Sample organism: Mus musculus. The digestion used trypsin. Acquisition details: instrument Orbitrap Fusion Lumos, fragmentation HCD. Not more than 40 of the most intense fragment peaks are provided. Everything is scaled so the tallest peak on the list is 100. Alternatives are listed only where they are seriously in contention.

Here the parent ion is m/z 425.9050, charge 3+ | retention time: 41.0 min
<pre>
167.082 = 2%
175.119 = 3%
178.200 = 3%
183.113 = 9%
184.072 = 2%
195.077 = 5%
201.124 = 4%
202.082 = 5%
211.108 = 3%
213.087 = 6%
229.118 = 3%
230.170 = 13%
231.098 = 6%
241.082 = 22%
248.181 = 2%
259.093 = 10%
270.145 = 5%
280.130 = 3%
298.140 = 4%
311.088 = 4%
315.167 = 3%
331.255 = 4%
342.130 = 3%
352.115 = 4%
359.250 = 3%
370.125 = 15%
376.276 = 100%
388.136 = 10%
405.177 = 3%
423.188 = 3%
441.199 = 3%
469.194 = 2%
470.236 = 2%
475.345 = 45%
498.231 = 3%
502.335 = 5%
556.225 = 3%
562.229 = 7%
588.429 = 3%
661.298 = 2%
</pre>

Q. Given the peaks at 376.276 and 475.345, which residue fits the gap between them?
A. The two peaks differ by 99.069; this matches valine (V), residue mass 99.068.

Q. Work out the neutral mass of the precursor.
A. Result 1274.693 Da; calc: (m/z − 1.00728) × 3.

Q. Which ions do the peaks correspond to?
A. y_1 +K(+229.16) at 376.276, y_2 +V at 475.345, y_3 +L at 588.429, b_2 +EE at 259.093, b_3 +E at 388.136, y_1-17 at 359.250, b_2-18 at 241.082, b_3-18 at 370.125, b_4-18 at 469.194, b_5-18 at 556.225, a_2 at 231.098, internal-SN-18 at 184.072, internal-EV-28 at 201.124, internal-SN at 202.082, internal-EV-18 at 211.108, internal-EV at 229.118, internal-SNL at 315.167, cleaved tag at 230.170

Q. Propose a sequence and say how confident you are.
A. EEEVSNLVK(+229.16) - 99%

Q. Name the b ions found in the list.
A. b2 and b3.

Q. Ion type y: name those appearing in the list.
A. y1, y2 and y3.

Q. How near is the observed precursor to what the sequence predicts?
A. The calculated m/z equals 425.9046; accordingly, the error equals +0.8 ppm.